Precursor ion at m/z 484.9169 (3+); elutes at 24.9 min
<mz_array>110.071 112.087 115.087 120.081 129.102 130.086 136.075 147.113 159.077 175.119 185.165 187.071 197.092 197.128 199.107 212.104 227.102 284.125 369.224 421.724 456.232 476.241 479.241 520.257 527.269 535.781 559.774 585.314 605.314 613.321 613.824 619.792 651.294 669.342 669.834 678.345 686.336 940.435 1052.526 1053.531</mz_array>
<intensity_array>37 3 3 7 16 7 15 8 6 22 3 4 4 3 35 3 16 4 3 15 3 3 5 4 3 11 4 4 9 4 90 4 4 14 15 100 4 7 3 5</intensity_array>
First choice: PEGVIDRC(cam)THIR
Conf.: 99%
Formula: C60H101N21O19S; Calculated mass: 1451.7303 Da; Termini: one end was not made by the enzyme; Order not shown by the fragments: C8-I11
Matched peaks:
175.119	y1 +R
686.336	y5
421.724	y6²⁺ +R
479.241	y7²⁺ +D
535.781	y8²⁺ +I
585.314	y9²⁺ +V
613.824	y10²⁺ +G
678.345	y11²⁺ +E
227.102	b2 +PE
284.125	b3 +G
940.435	y7-NH3
1053.531	y8-NH3
527.269	y8-NH3²⁺
605.314	y10-NH3²⁺
669.342	y11-H2O²⁺
669.834	y11-NH3²⁺
199.107	a2
159.077	EG-CO internal
187.071	EG internal
110.071	immonium H
112.087	immonium R-NH3

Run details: Species in the dataset: Homo sapiens and Mus musculus. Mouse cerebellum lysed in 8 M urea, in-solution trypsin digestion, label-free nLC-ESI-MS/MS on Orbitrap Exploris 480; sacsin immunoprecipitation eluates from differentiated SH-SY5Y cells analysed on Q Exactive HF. Conditions of this sample: strain: C57BL/6; material: cerebellum; genotype: wild type; extract: whole tissue lysate (8 M urea); method: Orbitrap Exploris 480. The proteins underwent trypsin digestion. Fragmentation used: HCD.